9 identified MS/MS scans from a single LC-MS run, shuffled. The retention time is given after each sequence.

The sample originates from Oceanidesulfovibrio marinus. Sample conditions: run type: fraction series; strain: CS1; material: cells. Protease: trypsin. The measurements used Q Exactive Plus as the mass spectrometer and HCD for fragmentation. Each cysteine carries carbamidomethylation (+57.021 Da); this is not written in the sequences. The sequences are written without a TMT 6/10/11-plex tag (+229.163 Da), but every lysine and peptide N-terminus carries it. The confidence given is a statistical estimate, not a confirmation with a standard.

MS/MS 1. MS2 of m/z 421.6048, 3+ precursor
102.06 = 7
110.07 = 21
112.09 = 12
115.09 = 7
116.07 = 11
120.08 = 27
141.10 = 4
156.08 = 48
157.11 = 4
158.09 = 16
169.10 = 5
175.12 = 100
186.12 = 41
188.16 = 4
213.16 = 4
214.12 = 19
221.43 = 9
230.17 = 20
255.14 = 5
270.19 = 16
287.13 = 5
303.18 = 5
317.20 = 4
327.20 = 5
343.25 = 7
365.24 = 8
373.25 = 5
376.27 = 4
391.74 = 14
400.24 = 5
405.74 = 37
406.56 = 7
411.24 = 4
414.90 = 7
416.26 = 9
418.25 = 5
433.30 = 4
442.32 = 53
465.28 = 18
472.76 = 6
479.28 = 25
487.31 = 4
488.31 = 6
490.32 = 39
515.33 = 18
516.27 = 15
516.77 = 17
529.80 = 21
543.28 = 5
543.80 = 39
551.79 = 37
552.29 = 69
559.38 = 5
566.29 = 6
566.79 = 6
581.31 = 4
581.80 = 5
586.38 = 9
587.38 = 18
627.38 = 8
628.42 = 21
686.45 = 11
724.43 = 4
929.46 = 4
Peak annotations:
m/z 376.27: y(1) +K
m/z 433.30: y(2) +G
m/z 490.32: y(3) +G
m/z 627.38: y(4) +H
m/z 724.43: y(5) +P
m/z 411.24: y(6)^2 +P
m/z 343.25: b(1) +L
m/z 442.32: b(2) +V
m/z 110.07: imm. H
m/z 230.17: tag ion
Peptide matches:
1) LVPPHGGK (99%)
Eluted at 20.2 min

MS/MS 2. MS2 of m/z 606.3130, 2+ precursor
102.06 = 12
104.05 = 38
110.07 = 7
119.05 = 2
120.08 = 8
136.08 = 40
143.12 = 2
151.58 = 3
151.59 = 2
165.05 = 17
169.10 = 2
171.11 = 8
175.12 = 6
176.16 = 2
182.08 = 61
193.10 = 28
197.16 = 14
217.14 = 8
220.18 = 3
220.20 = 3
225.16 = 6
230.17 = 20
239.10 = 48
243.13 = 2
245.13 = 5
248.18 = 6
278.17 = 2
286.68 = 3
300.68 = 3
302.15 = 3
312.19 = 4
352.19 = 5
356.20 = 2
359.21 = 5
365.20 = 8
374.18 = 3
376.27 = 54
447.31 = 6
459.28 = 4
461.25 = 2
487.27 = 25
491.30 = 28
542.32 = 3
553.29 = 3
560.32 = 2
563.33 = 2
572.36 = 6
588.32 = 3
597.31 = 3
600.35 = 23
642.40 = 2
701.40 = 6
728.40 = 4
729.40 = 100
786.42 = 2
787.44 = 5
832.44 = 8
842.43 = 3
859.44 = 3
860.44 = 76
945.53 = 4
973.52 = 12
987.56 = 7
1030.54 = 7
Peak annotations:
m/z 182.08: y(1) +Y
m/z 239.10: y(2) +G
m/z 352.19: y(3) +L
m/z 359.21: b(1) +E
m/z 487.27: b(2) +Q
m/z 600.35: b(3) +I
m/z 729.40: b(4) +E
m/z 860.44: b(5) +M
m/z 973.52: b(6) +L
m/z 1030.54: b(7) +G
m/z 842.43: b(5)-18
m/z 459.28: a(2)
m/z 572.36: a(3)
m/z 701.40: a(4)
m/z 832.44: a(5)
m/z 945.53: a(6)
m/z 597.31: parent-18^2
m/z 143.12: int LG-28
m/z 171.11: int LG
m/z 217.14: int ML-28
m/z 243.13: int IE
m/z 245.13: int ML
m/z 302.15: int MLG
m/z 102.06: imm. E
m/z 104.05: imm. M
m/z 136.08: imm. Y
m/z 230.17: tag ion
Peptide matches:
1) EQIEMLGY (99%)
Eluted at 42.8 min

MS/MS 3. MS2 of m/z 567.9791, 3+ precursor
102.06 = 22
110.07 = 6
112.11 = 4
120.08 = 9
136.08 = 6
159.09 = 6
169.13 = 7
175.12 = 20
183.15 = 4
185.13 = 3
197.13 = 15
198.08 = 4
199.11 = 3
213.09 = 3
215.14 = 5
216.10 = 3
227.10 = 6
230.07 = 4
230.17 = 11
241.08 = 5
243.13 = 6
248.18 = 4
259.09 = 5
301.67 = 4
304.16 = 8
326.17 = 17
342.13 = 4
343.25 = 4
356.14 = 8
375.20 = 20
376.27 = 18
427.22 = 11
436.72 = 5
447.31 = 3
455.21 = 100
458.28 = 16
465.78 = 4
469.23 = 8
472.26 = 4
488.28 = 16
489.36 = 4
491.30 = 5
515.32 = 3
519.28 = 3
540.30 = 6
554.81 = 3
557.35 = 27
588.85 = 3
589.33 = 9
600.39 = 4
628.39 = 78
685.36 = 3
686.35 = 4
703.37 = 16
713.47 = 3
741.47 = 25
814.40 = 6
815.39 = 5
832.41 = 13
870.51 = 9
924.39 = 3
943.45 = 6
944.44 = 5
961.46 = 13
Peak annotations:
m/z 175.12: y(1) +R
m/z 304.16: y(2) +E
m/z 375.20: y(3) +A
m/z 488.28: y(4) +L
m/z 589.33: y(5) +T
m/z 703.37: y(6) +N
m/z 832.41: y(7) +E
m/z 961.46: y(8) +E
m/z 343.25: b(1) +I
m/z 458.28: b(2) +D
m/z 557.35: b(3) +V
m/z 628.39: b(4) +A
m/z 741.47: b(5) +I
m/z 870.51: b(6) +E
m/z 685.36: y(6)-18
m/z 686.35: y(6)-17
m/z 814.40: y(7)-18
m/z 815.39: y(7)-17
m/z 943.45: y(8)-18
m/z 944.44: y(8)-17
m/z 600.39: a(4)
m/z 713.47: a(5)
m/z 185.13: int AI
m/z 197.13: int TL-18
m/z 215.14: int TL
m/z 216.10: int NT
m/z 241.08: int EE-18
m/z 243.13: int IE
m/z 259.09: int EE
m/z 102.06: imm. E
m/z 230.17: tag ion
Peptide matches:
1) IDVAIEENTLAER (99%)
Eluted at 39.5 min

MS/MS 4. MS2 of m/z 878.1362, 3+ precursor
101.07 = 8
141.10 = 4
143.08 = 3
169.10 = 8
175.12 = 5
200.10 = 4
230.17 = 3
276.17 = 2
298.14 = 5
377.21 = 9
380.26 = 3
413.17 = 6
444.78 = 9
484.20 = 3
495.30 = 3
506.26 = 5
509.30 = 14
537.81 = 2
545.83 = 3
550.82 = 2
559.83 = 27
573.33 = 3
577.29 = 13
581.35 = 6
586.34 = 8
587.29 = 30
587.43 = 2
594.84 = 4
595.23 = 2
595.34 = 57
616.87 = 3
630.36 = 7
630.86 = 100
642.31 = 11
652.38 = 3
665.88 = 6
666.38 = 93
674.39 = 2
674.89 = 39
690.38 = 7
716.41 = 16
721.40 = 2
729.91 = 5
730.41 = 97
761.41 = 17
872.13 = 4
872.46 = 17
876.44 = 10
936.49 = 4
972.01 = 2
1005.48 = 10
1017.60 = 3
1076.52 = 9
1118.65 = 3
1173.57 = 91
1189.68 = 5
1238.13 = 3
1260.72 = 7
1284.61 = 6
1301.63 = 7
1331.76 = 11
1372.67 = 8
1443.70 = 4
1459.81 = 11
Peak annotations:
m/z 175.12: y(1) +R
m/z 276.17: y(2) +T
m/z 377.21: y(3) +T
m/z 506.26: y(4) +E
m/z 577.29: y(5) +A
m/z 690.38: y(6) +L
m/z 761.41: y(7) +A
m/z 876.44: y(8) +D
m/z 1005.48: y(9) +E
m/z 1076.52: y(10) +A
m/z 1173.57: y(11) +P
m/z 587.29: y(11)^2
m/z 1301.63: y(12) +Q
m/z 1372.67: y(13) +A
m/z 1443.70: y(14) +A
m/z 587.43: b(1) +K
m/z 380.26: b(3)^2 +TA
m/z 444.78: b(4)^2 +E
m/z 1017.60: b(5) +E
m/z 509.30: b(5)^2
m/z 1118.65: b(6) +T
m/z 559.83: b(6)^2
m/z 1189.68: b(7) +A
m/z 595.34: b(7)^2
m/z 1260.72: b(8) +A
m/z 630.86: b(8)^2
m/z 1331.76: b(9) +A
m/z 666.38: b(9)^2
m/z 1459.81: b(10) +Q
m/z 730.41: b(10)^2
m/z 936.49: b(14)^2
m/z 972.01: b(15)^2 +A
m/z 1284.61: y(12)-17
m/z 642.31: y(12)-18^2
m/z 550.82: b(6)-18^2
m/z 586.34: b(7)-18^2
m/z 721.40: b(10)-18^2
m/z 872.13: parent-18^3
m/z 872.46: parent-17^3
m/z 141.10: int PA-28
m/z 143.08: int AA
m/z 169.10: int PA
m/z 200.10: int AQ
m/z 298.14: int PAE
m/z 413.17: int PAED
m/z 484.20: int PAEDA
m/z 101.07: imm. Q
m/z 230.17: tag ion
Peptide matches:
1) KTAEETAAAQPAEDALAETTR (99%)
Eluted at 27.6 min

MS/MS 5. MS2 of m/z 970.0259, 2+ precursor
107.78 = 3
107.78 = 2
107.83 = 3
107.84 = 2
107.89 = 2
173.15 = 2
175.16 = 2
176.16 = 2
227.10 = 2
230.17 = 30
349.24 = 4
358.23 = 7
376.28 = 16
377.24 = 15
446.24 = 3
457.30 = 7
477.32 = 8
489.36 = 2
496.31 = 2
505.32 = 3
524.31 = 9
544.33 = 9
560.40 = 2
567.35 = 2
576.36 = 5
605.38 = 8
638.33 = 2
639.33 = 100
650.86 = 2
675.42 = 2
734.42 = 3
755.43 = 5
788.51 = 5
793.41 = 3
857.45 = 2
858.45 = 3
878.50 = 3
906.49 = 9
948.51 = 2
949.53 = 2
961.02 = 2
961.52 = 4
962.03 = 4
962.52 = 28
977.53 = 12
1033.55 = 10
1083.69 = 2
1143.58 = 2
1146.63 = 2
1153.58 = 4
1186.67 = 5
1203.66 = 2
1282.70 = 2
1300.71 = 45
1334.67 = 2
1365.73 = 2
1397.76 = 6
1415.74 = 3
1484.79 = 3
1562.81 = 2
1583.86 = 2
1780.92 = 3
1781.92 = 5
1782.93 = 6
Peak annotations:
m/z 376.28: y(1) +K
m/z 477.32: y(2) +T
m/z 605.38: y(3) +Q
m/z 734.42: y(4) +E
m/z 962.52: y(6) +PM
m/z 1033.55: y(7) +A
m/z 1146.63: y(8) +L
m/z 1203.66: y(9) +G
m/z 1300.71: y(10) +P
m/z 650.86: y(10)^2
m/z 1415.74: y(11) +D
m/z 1562.81: y(12) +F
m/z 377.24: b(1) +F
m/z 524.31: b(2) +F
m/z 639.33: b(3) +D
m/z 793.41: b(5) +PG
m/z 906.49: b(6) +L
m/z 977.53: b(7) +A
m/z 1334.67: b(10) +PME
m/z 1282.70: y(10)-18
m/z 349.24: a(1)
m/z 496.31: a(2)
m/z 878.50: a(6)
m/z 949.53: a(7)
m/z 961.02: parent-18^2
m/z 961.52: parent-17^2
m/z 230.17: tag ion
Peptide matches:
1) FFDPGLAPMEQTK (99%)
Eluted at 49.4 min

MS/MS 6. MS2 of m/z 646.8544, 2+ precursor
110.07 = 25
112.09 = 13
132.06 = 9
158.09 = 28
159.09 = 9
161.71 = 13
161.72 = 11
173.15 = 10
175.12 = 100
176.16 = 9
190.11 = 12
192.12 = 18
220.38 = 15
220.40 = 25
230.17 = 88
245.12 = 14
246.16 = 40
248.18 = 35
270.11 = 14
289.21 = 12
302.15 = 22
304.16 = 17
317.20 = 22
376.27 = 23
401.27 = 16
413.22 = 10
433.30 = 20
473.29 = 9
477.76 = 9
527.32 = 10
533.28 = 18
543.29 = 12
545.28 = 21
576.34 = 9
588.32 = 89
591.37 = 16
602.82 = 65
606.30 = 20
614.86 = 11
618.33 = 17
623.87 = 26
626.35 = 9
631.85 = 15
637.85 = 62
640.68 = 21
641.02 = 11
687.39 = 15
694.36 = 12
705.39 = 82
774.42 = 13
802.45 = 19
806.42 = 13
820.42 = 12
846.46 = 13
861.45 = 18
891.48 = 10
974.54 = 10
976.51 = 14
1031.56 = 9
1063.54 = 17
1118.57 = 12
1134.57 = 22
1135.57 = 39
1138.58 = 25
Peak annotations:
m/z 175.12: y(1) +R
m/z 705.39: y(7)
m/z 820.42: y(8) +D
m/z 976.51: y(10) +GV
m/z 317.20: b(1) +S
m/z 473.29: b(3) +GV
m/z 588.32: b(4) +D
m/z 687.39: b(5) +V
m/z 774.42: b(6) +S
m/z 861.45: b(7) +S
m/z 974.54: b(8) +L
m/z 1031.56: b(9) +G
m/z 158.09: y(1)-17
m/z 245.12: y(2)-17
m/z 302.15: y(3)-17
m/z 289.21: a(1)
m/z 637.85: parent-18^2
m/z 112.09: imm. R-17
m/z 230.17: tag ion
Peptide matches:
1) SGVDVSSLGSR (99%)
Eluted at 21.6 min

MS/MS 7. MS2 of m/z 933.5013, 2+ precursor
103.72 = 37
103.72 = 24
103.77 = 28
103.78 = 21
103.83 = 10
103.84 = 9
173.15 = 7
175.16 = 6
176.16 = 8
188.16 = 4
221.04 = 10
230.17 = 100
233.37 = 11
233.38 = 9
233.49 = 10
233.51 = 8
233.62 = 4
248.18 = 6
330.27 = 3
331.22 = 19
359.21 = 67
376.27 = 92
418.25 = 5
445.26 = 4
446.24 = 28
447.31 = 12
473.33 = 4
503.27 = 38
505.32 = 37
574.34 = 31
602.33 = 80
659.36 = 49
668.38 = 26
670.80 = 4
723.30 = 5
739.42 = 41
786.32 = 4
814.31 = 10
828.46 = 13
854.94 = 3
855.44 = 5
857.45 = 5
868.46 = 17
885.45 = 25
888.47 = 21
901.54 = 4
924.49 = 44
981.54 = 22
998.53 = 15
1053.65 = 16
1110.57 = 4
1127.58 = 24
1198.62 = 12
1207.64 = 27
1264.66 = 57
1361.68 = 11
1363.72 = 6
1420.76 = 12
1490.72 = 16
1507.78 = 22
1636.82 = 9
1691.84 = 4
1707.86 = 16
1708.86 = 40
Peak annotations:
m/z 376.27: y(1) +K
m/z 505.32: y(2) +E
m/z 668.38: y(3) +Y
m/z 739.42: y(4) +A
m/z 868.46: y(5) +E
m/z 981.54: y(6) +L
m/z 1207.64: y(8) +PE
m/z 1264.66: y(9) +G
m/z 1363.72: y(10) +V
m/z 1507.78: y(12) +SG
m/z 359.21: b(1) +E
m/z 446.24: b(2) +S
m/z 503.27: b(3) +G
m/z 602.33: b(4) +V
m/z 659.36: b(5) +G
m/z 885.45: b(7) +PE
m/z 998.53: b(8) +L
m/z 1127.58: b(9) +E
m/z 1198.62: b(10) +A
m/z 1361.68: b(11) +Y
m/z 1490.72: b(12) +E
m/z 331.22: a(1)
m/z 418.25: a(2)
m/z 574.34: a(4)
m/z 857.45: a(7)
m/z 924.49: parent-18^2
m/z 230.17: tag ion
Peptide matches:
1) ESGVGPELEAYEK (99%)
Eluted at 33.2 min

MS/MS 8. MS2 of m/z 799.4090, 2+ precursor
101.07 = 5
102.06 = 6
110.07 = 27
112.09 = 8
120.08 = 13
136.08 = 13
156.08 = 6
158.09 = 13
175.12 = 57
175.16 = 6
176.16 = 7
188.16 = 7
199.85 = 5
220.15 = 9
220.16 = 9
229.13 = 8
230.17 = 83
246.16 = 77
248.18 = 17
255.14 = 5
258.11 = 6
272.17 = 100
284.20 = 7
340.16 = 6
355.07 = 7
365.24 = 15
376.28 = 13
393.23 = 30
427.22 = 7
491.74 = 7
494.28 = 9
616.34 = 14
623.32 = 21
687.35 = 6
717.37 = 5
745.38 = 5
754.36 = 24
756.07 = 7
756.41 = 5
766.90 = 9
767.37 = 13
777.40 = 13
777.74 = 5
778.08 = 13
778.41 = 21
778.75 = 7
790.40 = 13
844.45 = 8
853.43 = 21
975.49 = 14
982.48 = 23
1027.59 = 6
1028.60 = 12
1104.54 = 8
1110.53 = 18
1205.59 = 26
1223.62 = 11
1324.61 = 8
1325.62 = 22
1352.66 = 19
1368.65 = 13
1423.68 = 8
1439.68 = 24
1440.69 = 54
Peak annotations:
m/z 175.12: y(1) +R
m/z 246.16: y(2) +A
m/z 616.34: y(5) +QLE
m/z 745.38: y(6) +E
m/z 844.45: y(7) +V
m/z 975.49: y(8) +M
m/z 1104.54: y(9) +E
m/z 1205.59: y(10) +T
m/z 393.23: b(1) +Y
m/z 494.28: b(2) +T
m/z 623.32: b(3) +E
m/z 754.36: b(4) +M
m/z 853.43: b(5) +V
m/z 982.48: b(6) +E
m/z 1110.53: b(7) +Q
m/z 1223.62: b(8) +L
m/z 1352.66: b(9) +E
m/z 158.09: y(1)-17
m/z 229.13: y(2)-17
m/z 365.24: a(1)
m/z 790.40: parent-18^2
m/z 258.11: int EQ
m/z 101.07: imm. Q
m/z 102.06: imm. E
m/z 112.09: imm. R-17
m/z 136.08: imm. Y
m/z 230.17: tag ion
Peptide matches:
1) YTEMVEQLEAR (99%)
Eluted at 38.8 min

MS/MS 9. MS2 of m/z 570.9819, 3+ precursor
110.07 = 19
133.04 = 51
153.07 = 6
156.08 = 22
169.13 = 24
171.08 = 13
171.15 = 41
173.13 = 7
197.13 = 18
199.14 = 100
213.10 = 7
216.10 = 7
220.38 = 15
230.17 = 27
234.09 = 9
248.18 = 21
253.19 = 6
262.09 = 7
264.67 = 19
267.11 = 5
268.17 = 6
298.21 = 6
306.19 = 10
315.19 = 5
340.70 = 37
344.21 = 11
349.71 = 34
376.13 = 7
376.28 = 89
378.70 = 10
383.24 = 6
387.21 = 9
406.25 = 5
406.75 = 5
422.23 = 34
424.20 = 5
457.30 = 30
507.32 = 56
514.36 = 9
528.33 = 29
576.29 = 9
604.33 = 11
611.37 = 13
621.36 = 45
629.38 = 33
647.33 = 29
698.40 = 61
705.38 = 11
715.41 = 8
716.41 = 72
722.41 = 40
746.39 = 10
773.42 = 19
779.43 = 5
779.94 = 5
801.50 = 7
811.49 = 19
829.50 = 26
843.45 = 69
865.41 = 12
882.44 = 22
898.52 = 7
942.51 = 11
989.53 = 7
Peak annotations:
m/z 376.28: y(1) +K
m/z 507.32: y(2) +M
m/z 621.36: y(3) +N
m/z 722.41: y(4) +T
m/z 882.44: y(5) +C
m/z 344.21: b(1) +N
m/z 457.30: b(2) +I
m/z 528.33: b(3) +A
m/z 629.38: b(4) +T
m/z 716.41: b(5) +S
m/z 829.50: b(6) +I
m/z 989.53: b(7) +C
m/z 604.33: y(3)-17
m/z 705.38: y(4)-17
m/z 865.41: y(5)-17
m/z 611.37: b(4)-18
m/z 698.40: b(5)-18
m/z 811.49: b(6)-18
m/z 801.50: a(6)
m/z 216.10: int TN
m/z 234.09: int CT-28
m/z 262.09: int CT
m/z 376.13: int CTN
m/z 133.04: imm. C(cam)
m/z 230.17: tag ion
Peptide matches:
1) NIATSICTNMK (99%)
Eluted at 33.9 min